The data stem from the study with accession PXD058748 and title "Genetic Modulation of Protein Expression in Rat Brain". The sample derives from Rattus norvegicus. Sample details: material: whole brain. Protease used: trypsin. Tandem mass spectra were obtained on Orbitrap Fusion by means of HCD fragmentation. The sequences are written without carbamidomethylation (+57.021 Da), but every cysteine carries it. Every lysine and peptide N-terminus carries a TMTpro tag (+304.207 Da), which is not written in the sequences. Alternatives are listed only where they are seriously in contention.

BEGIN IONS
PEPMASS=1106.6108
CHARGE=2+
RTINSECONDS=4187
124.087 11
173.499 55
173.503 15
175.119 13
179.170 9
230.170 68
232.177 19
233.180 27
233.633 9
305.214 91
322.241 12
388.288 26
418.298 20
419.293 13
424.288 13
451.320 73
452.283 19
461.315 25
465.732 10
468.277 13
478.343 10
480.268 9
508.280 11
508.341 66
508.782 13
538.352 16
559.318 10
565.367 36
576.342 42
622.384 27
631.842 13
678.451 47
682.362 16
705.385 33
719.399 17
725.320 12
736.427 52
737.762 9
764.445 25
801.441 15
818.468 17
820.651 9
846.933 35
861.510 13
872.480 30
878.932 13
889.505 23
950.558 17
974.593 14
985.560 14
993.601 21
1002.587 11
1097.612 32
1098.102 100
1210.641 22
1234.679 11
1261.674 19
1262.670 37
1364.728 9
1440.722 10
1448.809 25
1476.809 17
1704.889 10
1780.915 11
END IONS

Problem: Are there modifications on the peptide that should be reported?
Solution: The answer is no.

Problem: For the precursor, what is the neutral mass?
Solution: Applying (m/z − 1.00728) × 2 yields 2211.207 Da.

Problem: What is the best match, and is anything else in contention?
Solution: {"RDEIAIMETINNGK": "secure"}

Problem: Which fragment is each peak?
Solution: y1 (451.320), y2 (508.341), y3 (622.384), y4 (736.427), y6 (950.558), y8 (1210.641), b1 (461.315), b2 (576.342), b3 (705.385), b4 (818.468), b5 (889.505), b6 (1002.587), b8 (1262.670), b8²⁺ (631.842), b9²⁺ (682.362), b10 (1476.809), b12 (1704.889), y4-NH3 (719.399), b2-NH3 (559.318), b4-NH3 (801.441), b5-NH3 (872.480), b6-NH3 (985.560), a5 (861.510), a6 (974.593), a8 (1234.679), a10 (1448.809), precursor-H2O²⁺ (1097.612), precursor-NH3²⁺ (1098.102), whole tag (305.214)

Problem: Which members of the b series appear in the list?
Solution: b1, b2, b3, b4, b5, b6, b8, b9, b10 and b12.

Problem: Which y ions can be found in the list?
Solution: y1, y2, y3, y4, y6 and y8.